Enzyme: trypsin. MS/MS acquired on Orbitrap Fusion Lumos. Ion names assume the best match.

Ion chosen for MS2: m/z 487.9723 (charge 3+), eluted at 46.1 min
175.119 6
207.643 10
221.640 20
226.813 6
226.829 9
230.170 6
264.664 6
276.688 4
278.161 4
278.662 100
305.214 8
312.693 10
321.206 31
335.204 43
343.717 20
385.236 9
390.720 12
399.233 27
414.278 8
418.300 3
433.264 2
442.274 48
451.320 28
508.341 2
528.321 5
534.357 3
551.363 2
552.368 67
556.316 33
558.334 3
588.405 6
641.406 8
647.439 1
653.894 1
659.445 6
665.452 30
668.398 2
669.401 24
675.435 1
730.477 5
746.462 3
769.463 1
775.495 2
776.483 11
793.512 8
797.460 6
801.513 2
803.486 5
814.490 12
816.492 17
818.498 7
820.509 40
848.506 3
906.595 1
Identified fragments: 451.320: y1 +K(tmtpro) | 552.368: y2 +T | 276.688: y2++ | 665.452: y3 +I | 793.512: y4 +Q | 906.595: y5 +L | 442.274: b1 +(tmtpro)-H | 221.640: b1++ | 556.316: b2 +N | 278.662: b2++ | 669.401: b3 +L | 335.204: b3++ | 797.460: b4 +Q | 399.233: b4++ | 534.357: y2-H2O | 647.439: y3-H2O | 775.495: y4-H2O | 776.483: y4-NH3 | 390.720: b4-NH3++ | 414.278: a1 | 528.321: a2 | 641.406: a3 | 769.463: a4 | 305.214: cleaved tag
Peptide: (tmtpro)-HNLQITK(tmtpro) [99%]
PTMs: a TMTpro tag on the N-terminus and a TMTpro tag on K7; Share of listed intensity explained: 67%; Cleavages seen: 6 of 6; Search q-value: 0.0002; Neutral mass: 1460.895 Da